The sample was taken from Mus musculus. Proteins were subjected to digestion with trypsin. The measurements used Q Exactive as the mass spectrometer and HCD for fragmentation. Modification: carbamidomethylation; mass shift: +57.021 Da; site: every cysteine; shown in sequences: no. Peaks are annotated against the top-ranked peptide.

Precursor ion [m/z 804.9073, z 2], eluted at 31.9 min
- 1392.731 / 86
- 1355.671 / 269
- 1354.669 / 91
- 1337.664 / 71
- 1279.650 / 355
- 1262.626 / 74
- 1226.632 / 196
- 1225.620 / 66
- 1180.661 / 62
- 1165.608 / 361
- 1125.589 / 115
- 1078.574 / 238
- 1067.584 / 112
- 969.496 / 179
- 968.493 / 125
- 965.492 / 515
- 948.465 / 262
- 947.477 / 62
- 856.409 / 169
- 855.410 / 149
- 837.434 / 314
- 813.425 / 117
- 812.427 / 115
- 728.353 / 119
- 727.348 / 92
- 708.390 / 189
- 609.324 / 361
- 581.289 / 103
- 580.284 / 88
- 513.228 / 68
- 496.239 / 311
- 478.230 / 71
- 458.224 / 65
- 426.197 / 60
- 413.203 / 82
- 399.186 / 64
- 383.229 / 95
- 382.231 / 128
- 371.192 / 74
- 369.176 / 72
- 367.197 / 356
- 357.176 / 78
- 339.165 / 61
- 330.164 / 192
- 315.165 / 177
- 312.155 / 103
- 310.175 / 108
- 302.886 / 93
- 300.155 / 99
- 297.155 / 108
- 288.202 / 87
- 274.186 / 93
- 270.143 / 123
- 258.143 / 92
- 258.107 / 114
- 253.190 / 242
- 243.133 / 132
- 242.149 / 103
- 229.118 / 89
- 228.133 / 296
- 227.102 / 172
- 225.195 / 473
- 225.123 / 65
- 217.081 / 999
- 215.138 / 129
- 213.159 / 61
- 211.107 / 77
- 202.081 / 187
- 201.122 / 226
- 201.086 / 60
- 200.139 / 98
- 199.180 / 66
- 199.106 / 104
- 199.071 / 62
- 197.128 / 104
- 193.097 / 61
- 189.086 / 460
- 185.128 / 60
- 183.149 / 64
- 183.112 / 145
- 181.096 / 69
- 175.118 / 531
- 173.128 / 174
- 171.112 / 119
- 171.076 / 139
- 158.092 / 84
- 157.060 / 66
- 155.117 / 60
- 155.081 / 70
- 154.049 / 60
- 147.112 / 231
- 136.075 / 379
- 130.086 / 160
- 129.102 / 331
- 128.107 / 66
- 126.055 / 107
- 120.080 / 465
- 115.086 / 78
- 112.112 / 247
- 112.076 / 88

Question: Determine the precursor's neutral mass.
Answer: Mass (neutral) 1607.800 Da, computed as (m/z − 1.00728) × 2.

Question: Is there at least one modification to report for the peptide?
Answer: No.

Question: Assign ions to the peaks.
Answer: y1 = 147.112; y2 = 310.175; y3 = 367.197; y4 = 496.239; y5 = 609.324; y6 = 708.390; y7 = 837.434; y8 = 965.492; y9 = 1078.574; y10 = 1165.608; y11 = 1279.650; y12 = 1392.731; b2 = 217.081; b3 = 330.164; y1-H2O = 129.102; y1-NH3 = 130.086; y4-H2O = 478.230; y8-H2O = 947.477; y8-NH3 = 948.465; y11-NH3 = 1262.626; b2-H2O = 199.071; b3-H2O = 312.155; b4-H2O = 426.197; b5-H2O = 513.228; a2 = 189.086; int LNS-H2O = 297.155; int LEG = 300.155; int LNS = 315.165; int ELN-H2O = 339.165; int ELN = 357.176; int LQE = 371.192; int SLQE = 458.224; Y immonium = 136.075

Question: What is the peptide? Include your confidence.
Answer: SELNSLQEVLEGYK, almost certain